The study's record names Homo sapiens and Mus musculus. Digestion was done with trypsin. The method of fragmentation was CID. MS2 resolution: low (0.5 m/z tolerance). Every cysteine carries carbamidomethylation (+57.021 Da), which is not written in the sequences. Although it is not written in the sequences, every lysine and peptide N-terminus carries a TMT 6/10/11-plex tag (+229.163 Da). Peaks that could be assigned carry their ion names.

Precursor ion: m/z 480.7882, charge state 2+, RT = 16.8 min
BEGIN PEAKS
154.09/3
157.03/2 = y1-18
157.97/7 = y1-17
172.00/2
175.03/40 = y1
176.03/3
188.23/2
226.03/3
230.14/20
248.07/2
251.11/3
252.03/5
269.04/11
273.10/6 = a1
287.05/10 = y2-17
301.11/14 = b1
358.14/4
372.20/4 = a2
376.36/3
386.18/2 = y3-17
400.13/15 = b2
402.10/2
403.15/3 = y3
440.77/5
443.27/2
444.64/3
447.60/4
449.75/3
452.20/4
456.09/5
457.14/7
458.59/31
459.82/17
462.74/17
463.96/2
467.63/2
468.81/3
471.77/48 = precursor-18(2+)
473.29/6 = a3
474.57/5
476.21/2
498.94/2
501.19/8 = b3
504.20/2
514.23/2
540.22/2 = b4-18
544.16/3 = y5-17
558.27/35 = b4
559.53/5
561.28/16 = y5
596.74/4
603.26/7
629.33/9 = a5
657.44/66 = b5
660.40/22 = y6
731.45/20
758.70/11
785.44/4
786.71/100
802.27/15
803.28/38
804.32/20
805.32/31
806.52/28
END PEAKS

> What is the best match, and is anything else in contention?
AVTGVER
Certainty: secure